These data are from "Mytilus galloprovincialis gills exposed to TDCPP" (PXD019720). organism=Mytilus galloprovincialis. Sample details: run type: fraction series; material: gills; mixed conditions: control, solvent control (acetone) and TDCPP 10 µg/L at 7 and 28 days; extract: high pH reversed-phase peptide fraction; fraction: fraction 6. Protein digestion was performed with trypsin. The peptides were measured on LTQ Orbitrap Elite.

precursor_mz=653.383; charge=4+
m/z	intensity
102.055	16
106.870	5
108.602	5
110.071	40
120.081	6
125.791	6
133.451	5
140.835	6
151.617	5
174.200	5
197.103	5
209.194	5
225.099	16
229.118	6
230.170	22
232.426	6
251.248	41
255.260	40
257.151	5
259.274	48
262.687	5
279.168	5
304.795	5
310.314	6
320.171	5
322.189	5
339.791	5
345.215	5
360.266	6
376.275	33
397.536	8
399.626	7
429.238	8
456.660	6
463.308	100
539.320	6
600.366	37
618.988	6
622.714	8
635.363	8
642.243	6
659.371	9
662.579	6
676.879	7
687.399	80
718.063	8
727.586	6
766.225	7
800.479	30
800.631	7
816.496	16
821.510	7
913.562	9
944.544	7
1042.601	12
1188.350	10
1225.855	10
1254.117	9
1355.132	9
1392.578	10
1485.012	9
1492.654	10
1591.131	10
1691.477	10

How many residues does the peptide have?
It contains 17 residues.

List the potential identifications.
(tmt)-NK(tmt)DPINETVVELLSHSK(tmt)
P(correct): 99%

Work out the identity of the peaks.
463.31: y2 | 687.40: y4 | 110.07: immonium H | 600.37: y3 | 376.28: y1 | 800.48: y5 | 230.17: cleaved tag | 225.10: internal SH | 102.06: immonium E | 816.50: b3 | 1042.60: y7 | 635.36: b7(2+) | 676.88: b8-H2O(2+) | 229.12: internal VE | 197.10: internal SH-CO